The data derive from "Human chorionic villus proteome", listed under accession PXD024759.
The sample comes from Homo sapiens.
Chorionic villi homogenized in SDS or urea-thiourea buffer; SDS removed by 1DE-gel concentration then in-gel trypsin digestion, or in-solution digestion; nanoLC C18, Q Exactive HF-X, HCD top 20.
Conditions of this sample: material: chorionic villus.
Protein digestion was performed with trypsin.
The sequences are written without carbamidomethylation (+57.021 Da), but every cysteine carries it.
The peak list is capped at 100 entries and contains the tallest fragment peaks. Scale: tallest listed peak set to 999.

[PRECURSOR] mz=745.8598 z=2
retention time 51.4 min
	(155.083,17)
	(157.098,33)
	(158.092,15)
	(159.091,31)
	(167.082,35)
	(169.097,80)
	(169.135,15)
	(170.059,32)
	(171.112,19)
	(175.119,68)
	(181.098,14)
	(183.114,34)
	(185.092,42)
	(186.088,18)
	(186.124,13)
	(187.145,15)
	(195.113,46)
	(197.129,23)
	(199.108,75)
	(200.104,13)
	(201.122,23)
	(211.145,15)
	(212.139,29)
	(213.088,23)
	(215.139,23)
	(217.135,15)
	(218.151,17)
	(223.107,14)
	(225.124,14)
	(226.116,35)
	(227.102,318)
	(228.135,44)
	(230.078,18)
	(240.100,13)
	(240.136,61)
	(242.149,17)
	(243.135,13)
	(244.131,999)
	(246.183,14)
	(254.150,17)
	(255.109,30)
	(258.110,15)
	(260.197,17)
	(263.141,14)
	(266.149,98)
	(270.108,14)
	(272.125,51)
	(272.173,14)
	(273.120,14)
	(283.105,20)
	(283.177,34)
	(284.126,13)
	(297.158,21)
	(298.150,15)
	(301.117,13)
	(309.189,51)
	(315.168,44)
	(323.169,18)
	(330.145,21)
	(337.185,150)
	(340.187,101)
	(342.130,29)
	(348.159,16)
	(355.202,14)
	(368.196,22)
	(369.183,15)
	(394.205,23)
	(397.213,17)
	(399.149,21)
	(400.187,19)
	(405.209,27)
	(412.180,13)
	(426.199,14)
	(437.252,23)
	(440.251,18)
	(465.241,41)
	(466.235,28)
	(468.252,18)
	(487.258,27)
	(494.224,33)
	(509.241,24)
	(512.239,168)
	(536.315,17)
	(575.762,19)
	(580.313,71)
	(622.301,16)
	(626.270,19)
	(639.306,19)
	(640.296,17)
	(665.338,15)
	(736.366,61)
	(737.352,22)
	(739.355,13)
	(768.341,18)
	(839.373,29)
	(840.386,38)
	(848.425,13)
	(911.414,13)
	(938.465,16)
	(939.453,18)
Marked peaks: y2-NH3 = 227.102, b3 = 228.135, int. PAA = 240.136, y2 = 244.131, int. PPA = 266.149, int. GDP = 270.108, int. VGD = 272.125, y3-H2O = 297.158, y3 = 315.168, int. PEL = 340.187, int. DPE = 342.130, y4-H2O = 368.196, y4-NH3 = 369.183, int. PELG = 397.213, b5 = 400.187, y5-NH3 = 466.235, int. PELGD = 512.239, y6 = 580.313, b7 = 626.270, precursor-NH3++ = 737.352, b8 = 739.355, y9-NH3 = 848.425, b10 = 911.414
Likeliest peptide: GAVGDPELGDPPAAPQ [0.90]
PTMs: none
Elemental formula: C64H99N17O24
Calculated mass: 1489.7049 Da
Precursor error: +0.1 ppm
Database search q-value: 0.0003
Source protein: 17-beta-hydroxysteroid dehydrogenase type 1 (HSD17B1, P14061)
Residues: 313-328
Residues the ladder does not order: G1-V3, G4-D5, P6-E7, G9-D10, P11-A13, P15-Q16